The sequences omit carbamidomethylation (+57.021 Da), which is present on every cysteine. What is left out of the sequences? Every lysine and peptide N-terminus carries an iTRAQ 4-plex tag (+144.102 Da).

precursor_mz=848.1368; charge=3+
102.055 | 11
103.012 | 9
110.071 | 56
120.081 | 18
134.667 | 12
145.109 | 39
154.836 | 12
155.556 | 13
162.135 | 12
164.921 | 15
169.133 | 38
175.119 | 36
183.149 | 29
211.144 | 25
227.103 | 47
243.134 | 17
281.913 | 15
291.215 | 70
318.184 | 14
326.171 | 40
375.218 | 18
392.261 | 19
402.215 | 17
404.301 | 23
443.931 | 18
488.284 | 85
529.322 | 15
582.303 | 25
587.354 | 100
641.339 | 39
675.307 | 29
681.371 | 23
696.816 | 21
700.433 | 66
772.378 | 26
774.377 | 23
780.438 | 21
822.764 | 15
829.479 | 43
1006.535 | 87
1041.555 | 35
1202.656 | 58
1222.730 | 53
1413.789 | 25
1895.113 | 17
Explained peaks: [(175.119, "y1 +R"), (582.303, "y4 +YPF"), (681.371, "y5 +V"), (780.438, "y6 +V"), (1006.535, "y8 +PE"), (1202.656, "y10 +PV"), (488.284, "b3 +TLE"), (587.354, "b4 +V"), (700.433, "b5 +I"), (829.479, "b6 +E"), (402.215, "y3-17"), (1041.555, "b8-18"), (183.149, "internal PL-28"), (211.144, "internal PL"), (227.103, "internal PE"), (243.134, "internal LE"), (326.171, "internal VPE"), (102.055, "Imm-E"), (120.081, "Imm-F"), (145.109, "whole tag")]
Hits:
  TLEVIEETAPLPVPEVVYPFR	99%
Chemical formula: C117[13C]3H188N25[15N]O34 | Precursor mass error: +1.3 ppm | Bond coverage: 10 of 20 | From protein: Sperm-associated antigen 17 (Spag17, Q5S003) | Protein's organism: Mus musculus | Order not shown by the fragments: T1-E3, E7-L11, P12-V13, P14-E15, Y18-F20

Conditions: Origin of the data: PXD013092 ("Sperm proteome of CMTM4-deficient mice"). The analysed material came from Mus musculus. Recorded for this sample: material: sperm; itraq mix: Cmtm4 knockout and wild type. Digest: trypsin. Measurements were performed with Q Exactive as the instrument.